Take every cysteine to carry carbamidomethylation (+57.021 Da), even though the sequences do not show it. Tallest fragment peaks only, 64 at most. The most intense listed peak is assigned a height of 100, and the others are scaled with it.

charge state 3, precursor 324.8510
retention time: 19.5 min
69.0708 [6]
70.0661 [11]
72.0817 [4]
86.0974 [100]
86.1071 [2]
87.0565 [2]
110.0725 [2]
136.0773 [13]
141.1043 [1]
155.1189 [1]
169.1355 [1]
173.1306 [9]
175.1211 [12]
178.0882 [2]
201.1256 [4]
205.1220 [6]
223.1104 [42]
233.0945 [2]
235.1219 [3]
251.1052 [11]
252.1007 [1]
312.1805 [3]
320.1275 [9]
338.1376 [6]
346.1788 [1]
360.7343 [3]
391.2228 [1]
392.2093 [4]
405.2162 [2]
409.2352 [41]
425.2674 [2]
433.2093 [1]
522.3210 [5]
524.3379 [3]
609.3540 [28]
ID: ISYSIPHR - 0.99
Mods: none | Elemental formula: C44H69N13O12 | Precursor mass error: +12.6 ppm | Share of listed intensity explained: 91% | Backbone bonds with an ion: 6 of 7 | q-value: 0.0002 | Neutral mass: 971.531 Da | Termini: one end was not made by the enzyme
What each peak is: {"y(1) +R": 175.12, "y(2) +H": 312.18, "y(3) +P": 409.24, "y(3) 2+": 205.12, "y(4) +I": 522.32, "y(5) +S": 609.35, "b(2) +IS": 201.13, "y(3)-H2O": 391.22, "y(3)-NH3": 392.21, "b(3)-H2O": 346.18, "b(4)-H2O": 433.21, "a(2)": 173.13, "int. SY-CO": 223.11, "int. SY-H2O": 233.09, "int. PH": 235.12, "int. SY": 251.11, "int. SYS-H2O": 320.13, "int. SYS": 338.14, "imm. P": 70.07, "imm. L/I": 86.10, "imm. H": 110.07, "imm. Y": 136.08}

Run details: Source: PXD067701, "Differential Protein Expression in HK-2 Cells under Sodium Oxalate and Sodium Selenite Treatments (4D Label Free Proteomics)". Source organism: Homo sapiens. Recorded for this sample: strain: HK-2; material: cells. Enzyme: trypsin. These are HCD spectra acquired on Q Exactive.